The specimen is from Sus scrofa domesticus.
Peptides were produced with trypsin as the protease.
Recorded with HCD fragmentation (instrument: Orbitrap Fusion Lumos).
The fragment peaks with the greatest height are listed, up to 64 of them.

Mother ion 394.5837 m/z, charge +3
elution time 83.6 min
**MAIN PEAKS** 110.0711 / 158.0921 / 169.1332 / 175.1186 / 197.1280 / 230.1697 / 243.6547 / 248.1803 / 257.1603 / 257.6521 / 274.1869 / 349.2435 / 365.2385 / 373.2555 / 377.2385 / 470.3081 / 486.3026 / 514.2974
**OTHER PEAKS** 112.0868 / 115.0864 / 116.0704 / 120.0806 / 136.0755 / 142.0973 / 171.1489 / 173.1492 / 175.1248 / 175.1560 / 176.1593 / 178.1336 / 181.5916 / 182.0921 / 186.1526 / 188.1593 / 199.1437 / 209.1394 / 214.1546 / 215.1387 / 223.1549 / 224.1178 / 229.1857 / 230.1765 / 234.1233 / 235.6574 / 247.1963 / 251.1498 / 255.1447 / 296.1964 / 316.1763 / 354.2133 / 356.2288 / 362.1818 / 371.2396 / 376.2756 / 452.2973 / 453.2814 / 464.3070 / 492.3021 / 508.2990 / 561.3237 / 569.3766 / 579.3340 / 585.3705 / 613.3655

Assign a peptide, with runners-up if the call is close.
1. [TMT6plex]-FHVVPVVR - 99%

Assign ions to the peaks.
{"175.1186": "y1+", "274.1869": "y2+", "373.2555": "y3+", "470.3081": "y4+", "235.6574": "y4++", "569.3766": "y5+", "377.2385": "b1+", "514.2974": "b2+", "257.6521": "b2++", "613.3655": "b3+", "158.0921": "y1-NH3+", "257.1603": "y2-NH3+", "356.2288": "y3-NH3+", "452.2973": "y4-H2O+", "453.2814": "y4-NH3+", "349.2435": "a1+", "486.3026": "a2+", "585.3705": "a3+", "169.1332": "internal VP-CO", "171.1489": "internal VV-CO", "197.1280": "internal VP", "199.1437": "internal VV", "296.1964": "internal VVP", "110.0711": "H immonium", "112.0868": "R-NH3 immonium", "120.0806": "F immonium", "230.1697": "intact tag"}

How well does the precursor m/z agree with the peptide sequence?
Theory gives m/z 394.5834; the error is then +0.8 ppm.

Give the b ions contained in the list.
b1, b2 and b3.

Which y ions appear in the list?
y1, y2, y3, y4 and y5.

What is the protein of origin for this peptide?
Mab-21-like HhH/H2TH-like domain-containing protein (A0A4X1SZY6), residues 193 to 200 (shared; other genes: 6).